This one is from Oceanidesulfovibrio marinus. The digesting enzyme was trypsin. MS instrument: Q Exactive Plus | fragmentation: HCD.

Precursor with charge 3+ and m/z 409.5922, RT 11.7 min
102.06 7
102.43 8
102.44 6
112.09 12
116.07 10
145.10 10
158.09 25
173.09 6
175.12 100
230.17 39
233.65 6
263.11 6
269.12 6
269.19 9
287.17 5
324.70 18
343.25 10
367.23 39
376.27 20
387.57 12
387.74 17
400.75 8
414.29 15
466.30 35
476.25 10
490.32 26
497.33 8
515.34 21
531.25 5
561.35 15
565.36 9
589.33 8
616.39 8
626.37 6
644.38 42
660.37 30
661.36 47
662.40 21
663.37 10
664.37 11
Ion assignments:
230.17 → intact tag
233.65 → b2++
324.70 → b4-H2O++
367.23 → b1
376.27 → y1
466.30 → b2
490.32 → y2
561.35 → y3
565.36 → b3
662.40 → y4
Candidates, best first:
1) (tmt)-HVVTANK(tmt) - confident
Theoretical neutral mass: 1225.7549 Da; Explained intensity: 32%; Bond coverage: 6 of 6